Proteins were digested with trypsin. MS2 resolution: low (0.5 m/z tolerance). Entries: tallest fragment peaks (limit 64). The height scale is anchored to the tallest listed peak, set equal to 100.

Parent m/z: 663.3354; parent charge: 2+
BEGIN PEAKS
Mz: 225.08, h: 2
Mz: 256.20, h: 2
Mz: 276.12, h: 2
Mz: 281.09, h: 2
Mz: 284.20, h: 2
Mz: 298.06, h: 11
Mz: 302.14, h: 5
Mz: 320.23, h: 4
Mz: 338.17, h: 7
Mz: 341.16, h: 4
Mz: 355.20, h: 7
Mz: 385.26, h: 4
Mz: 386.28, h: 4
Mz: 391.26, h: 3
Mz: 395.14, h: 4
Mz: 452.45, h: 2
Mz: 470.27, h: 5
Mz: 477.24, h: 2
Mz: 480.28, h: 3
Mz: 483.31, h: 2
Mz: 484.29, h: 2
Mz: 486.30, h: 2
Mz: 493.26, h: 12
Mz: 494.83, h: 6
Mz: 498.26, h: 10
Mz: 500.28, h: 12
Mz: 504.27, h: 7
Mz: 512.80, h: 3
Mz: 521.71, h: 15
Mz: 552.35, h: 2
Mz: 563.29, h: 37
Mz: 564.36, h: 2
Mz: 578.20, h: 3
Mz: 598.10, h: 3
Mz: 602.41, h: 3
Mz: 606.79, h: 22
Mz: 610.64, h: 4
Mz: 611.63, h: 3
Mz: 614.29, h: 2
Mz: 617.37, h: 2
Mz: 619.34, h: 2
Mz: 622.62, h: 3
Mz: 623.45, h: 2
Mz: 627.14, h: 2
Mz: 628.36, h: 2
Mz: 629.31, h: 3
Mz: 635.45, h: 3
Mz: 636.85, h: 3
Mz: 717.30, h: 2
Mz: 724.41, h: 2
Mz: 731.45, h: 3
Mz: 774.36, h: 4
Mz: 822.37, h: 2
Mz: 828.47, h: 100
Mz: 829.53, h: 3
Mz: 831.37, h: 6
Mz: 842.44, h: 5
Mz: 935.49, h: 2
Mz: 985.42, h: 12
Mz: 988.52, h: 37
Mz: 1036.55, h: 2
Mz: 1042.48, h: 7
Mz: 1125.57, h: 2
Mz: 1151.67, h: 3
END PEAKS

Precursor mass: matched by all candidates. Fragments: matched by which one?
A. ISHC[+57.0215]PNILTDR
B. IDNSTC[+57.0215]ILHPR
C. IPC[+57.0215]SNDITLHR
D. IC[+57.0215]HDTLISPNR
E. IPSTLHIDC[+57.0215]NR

Candidate A. Tally of matched b and y ions: 18 for A, 3 for B, 3 for C, 5 for D and 5 for E.

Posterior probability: 99%
Marked peaks:
| m/z | ion |
|---|---|
| 298.06 | b_5^2 |
| 320.23 | b_3-H2O |
| 338.17 | b_3 |
| 391.26 | y_3 |
| 470.27 | a_4 |
| 480.28 | b_4-H2O |
| 486.30 | y_4-H2O |
| 494.83 | y_8^2 |
| 498.26 | b_4 |
| 504.27 | y_4 |
| 563.29 | y_9^2 |
| 606.79 | y_10^2 |
| 617.37 | y_5 |
| 731.45 | y_6 |
| 822.37 | b_7 |
| 828.47 | y_7 |
| 829.53 | y_7 M+1 |
| 935.49 | b_8 |
| 988.52 | y_8 |
| 1036.55 | b_9 |
| 1151.67 | b_10 |